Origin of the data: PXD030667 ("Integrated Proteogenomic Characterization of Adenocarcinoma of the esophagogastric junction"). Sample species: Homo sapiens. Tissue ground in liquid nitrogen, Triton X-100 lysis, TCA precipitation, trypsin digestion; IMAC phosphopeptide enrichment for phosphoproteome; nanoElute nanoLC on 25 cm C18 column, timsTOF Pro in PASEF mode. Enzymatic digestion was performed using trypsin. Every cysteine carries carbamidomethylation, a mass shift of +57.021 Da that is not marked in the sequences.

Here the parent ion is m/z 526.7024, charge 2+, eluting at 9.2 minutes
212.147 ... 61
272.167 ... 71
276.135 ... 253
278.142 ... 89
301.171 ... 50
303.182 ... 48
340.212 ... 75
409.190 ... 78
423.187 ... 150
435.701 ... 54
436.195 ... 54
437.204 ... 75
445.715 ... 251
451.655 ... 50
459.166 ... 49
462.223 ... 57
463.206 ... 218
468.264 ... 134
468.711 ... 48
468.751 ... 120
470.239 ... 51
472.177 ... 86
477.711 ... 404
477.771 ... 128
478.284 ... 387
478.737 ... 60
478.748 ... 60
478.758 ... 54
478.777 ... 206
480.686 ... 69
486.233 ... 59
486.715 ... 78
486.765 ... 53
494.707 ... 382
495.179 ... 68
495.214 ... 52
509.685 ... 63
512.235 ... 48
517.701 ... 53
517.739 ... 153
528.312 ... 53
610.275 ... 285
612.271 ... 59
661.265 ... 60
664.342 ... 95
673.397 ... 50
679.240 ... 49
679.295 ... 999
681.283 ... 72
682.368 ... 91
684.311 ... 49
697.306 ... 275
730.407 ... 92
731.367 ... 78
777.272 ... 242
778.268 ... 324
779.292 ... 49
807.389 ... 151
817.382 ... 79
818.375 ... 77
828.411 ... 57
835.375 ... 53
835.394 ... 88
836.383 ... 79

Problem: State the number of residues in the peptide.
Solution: Residues: 7.

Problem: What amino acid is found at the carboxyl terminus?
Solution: R (arginine).

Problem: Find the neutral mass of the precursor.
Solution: Applying (m/z − 1.00728) × 2 yields 1051.390 Da.

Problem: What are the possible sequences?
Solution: M[Oxidation]KS[Phospho]FCQR
Confidence in the match: secure

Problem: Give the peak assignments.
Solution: y3 +CQR at 463.21, y4 +F at 610.28, y5 +S[Phospho] at 777.27, b2 +M[Oxidation]K at 276.14, y5-H3PO4 at 679.30, y6-H3PO4 at 807.39, parent-CH4SO^2 at 494.71, parent-H2O^2 at 517.70

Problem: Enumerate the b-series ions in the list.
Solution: b2.